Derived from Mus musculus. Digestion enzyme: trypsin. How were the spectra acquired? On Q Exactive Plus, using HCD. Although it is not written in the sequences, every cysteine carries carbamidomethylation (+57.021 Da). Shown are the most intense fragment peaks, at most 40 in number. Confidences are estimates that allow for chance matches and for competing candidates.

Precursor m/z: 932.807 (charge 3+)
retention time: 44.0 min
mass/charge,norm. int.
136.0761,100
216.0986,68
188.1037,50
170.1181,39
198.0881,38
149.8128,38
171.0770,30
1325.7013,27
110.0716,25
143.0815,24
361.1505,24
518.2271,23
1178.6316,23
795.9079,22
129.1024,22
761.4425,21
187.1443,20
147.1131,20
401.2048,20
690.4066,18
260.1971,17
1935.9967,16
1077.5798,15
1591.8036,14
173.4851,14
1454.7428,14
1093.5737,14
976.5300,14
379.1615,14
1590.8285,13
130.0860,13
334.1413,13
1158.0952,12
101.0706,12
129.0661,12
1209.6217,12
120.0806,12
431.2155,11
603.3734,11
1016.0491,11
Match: NTYSQTALDIVHQFTTSQASK[+86.0368]EIK
Assignment confidence: high
Other candidates: -
Mods: hydroxyisobutyrylation on K21
Cleavages seen: 13 of 23
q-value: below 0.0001
Protein match: Caskin-1 (Caskin1, Q6P9K8)
Organism: Mus musculus
Neutral mass: 2795.399 Da
Residues whose order the peaks leave open: N1-T2, S4-A7, L8-V11, H12-Q13, S17-Q18, K21-E22
Peak annotations:
imm(Q)	101.07
imm(H)	110.07
imm(F)	120.08
y1-H2O	129.10
y1-NH3	130.09
imm(Y)	136.08
y1	147.11
a2	188.10
b2-H2O	198.09
b2	216.10
y2	260.20
b3-H2O	361.15
b3	379.16
internal-TALD	401.20
internal-SK[+86.0368]E	431.22
y4	603.37
y5	690.41
y6	761.44
y13++	795.91
y8	976.53
y17++	1016.05
y9	1077.58
y19-NH3++	1093.57
y10	1178.63
y21++	1209.62
y11	1325.70
y13	1590.83